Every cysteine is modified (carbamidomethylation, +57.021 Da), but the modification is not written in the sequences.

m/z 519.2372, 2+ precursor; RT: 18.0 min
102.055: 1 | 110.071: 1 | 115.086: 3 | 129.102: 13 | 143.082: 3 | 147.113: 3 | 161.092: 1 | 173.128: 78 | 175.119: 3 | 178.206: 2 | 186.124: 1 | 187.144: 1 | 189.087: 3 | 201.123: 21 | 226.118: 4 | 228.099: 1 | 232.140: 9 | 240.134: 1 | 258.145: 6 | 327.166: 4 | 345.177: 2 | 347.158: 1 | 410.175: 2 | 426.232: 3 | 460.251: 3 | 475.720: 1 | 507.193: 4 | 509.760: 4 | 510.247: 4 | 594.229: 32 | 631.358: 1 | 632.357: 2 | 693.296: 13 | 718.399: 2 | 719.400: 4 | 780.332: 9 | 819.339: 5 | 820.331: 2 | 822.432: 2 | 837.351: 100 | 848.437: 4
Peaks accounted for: 175.119 -> y1 +R, 232.140 -> y2 +G, 507.193 -> y4 +CD, 594.229 -> y5 +S, 693.296 -> y6 +V, 780.332 -> y7 +S, 837.351 -> y8 +G, 475.720 -> y9 2+ +I, 201.123 -> b2 +SI, 258.145 -> b3 +G, 345.177 -> b4 +S, 819.339 -> y8-H2O, 820.331 -> y8-NH3, 410.175 -> y8-H2O 2+, 240.134 -> b3-H2O, 327.166 -> b4-H2O, 426.232 -> b5-H2O, 173.128 -> a2
Candidate: SIGSVSCDGR
Match confidence: 99%
Mods: only the fixed ones
Elemental formula: C39H68N14O17S
Calculated monoisotopic mass: 1036.4608 Da
Mass error: -0.9 ppm
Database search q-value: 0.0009
Measured neutral mass: 1036.460 Da
Residues the ladder does not order: C7-D8

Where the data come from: Synthetic tryptic peptide pools, 1 h LC gradient, Orbitrap Fusion Lumos, DDA with HCD, ion trap CID, ETD fragmentation methods. Conditions of this sample: run type: standard; material: synthetic tryptic peptide pool. Dissociation method: HCD. These are synthetic peptides, not a digest.